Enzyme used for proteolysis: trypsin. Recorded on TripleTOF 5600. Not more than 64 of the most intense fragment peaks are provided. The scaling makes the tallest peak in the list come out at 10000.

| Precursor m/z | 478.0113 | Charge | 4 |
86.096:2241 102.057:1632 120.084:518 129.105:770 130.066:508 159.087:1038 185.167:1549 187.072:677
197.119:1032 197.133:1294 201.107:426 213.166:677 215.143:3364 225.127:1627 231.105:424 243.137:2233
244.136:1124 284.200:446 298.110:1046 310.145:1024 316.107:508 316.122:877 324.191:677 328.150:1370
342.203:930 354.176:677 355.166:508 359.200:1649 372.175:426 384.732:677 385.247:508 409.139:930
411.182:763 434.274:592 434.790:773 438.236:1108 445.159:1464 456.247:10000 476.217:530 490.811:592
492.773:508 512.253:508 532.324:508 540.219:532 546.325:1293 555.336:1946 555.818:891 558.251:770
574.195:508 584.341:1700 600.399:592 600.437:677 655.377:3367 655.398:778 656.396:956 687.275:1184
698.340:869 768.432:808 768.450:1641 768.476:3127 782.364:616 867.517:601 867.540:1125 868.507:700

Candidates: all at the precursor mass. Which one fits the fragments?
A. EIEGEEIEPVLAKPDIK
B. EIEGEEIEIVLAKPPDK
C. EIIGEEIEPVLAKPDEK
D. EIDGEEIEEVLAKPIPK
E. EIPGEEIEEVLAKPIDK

B, EIEGEEIEIVLAKPPDK.

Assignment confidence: 0.99
Fragment annotation:
456.247  y(4)
584.341  y(5)
655.377  y(6)
768.450  y(7)
384.732  y(7)^2
867.540  y(8)
434.274  y(8)^2
490.811  y(9)^2
555.336  y(10)^2
243.137  b(2)
372.175  b(3)
558.251  b(5)
687.275  b(6)
438.236  y(4)-H2O
546.325  y(10)-H2O^2
225.127  b(2)-H2O
411.182  b(4)-H2O
540.219  b(5)-H2O
782.364  b(7)-H2O
187.072  int(EG)
284.200  int(VLA)
324.191  int(EIV-H2O)
342.203  int(EIV)
445.159  int(EGEE)
86.096  immonium L/I